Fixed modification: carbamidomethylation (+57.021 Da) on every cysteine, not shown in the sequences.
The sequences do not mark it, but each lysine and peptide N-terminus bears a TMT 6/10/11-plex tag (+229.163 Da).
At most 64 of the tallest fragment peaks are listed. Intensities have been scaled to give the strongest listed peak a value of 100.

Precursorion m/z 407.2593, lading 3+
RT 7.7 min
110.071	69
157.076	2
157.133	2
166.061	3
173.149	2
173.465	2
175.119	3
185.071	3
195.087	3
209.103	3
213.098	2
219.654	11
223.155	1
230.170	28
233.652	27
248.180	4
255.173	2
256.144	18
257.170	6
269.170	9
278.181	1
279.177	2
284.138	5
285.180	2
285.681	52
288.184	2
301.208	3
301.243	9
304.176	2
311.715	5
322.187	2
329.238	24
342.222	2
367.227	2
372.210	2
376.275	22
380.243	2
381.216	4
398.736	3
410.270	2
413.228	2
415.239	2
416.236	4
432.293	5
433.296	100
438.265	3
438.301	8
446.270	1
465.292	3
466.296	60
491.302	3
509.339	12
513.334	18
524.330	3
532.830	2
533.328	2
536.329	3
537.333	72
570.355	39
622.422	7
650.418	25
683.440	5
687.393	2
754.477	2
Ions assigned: 110.07 is H immonium; 195.09 is HG internal; 209.10 is HA internal; 230.17 is intact tag; 233.65 is b2^2; 269.17 is b3^2; 285.68 is y3^2; 301.24 is a1; 322.19 is HAI internal; 329.24 is b1; 342.22 is y4^2; 376.28 is y1; 433.30 is y2; 438.30 is a2; 446.27 is y6^2; 466.30 is b2; 509.34 is a3; 537.33 is b3; 570.36 is y3; 622.42 is a4; 650.42 is b4; 683.44 is y4; 754.48 is y5
Putative peptide: VHAIHGK 0.99
Formula: C50[13C]8H96N14[15N]2O12
Monoisotopic mass: 1218.7603 Da
Error: -3.4 ppm
Intensity explained: 80%
Bonds covered: 6 of 6
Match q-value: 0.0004
Source protein: NADP-dependent oxidoreductase domain-containing protein (CTHT_0067010, G0SGN7)
Position in protein: 2-8
Species: Chaetomium thermophilum

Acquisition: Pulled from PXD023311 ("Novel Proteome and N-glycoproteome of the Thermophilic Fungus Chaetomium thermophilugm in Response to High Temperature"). The sample is from Thermochaetoides thermophila. Recorded for this sample: strain: CGMCC 3.17990; material: mycelium; medium: CCM medium; time: 3 days growth; temperature: 30, 50 and 55 °C mixed in one TMT set; fraction: 2. Protease for the digest: trypsin. Instrument used: Q Exactive Plus. Fragmentation used: HCD.